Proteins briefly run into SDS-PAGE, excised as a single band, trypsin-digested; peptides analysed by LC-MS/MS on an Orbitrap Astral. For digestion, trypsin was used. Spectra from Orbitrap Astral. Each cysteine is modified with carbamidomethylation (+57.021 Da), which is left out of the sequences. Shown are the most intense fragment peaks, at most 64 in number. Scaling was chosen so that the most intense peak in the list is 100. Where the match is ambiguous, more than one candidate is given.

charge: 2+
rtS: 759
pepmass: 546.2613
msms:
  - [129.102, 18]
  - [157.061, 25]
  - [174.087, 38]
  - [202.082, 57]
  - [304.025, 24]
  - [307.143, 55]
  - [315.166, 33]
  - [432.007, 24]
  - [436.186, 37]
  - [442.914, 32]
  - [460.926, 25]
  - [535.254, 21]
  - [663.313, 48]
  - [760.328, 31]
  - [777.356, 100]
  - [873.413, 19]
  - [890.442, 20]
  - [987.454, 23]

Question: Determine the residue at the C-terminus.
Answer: Lysine, K.

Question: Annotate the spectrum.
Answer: 307.143: y(2) +CK, 436.186: y(3) +E, 535.254: y(4) +V, 663.313: y(6) +GA, 777.356: y(7) +N, 890.442: y(8) +L, 202.082: b(2) +NS, 315.166: b(3) +L, 129.102: y(1)-H2O, 760.328: y(7)-NH3, 873.413: y(8)-NH3, 174.087: a(2)

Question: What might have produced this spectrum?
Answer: NSLNGAVECK
Probability correct: 99%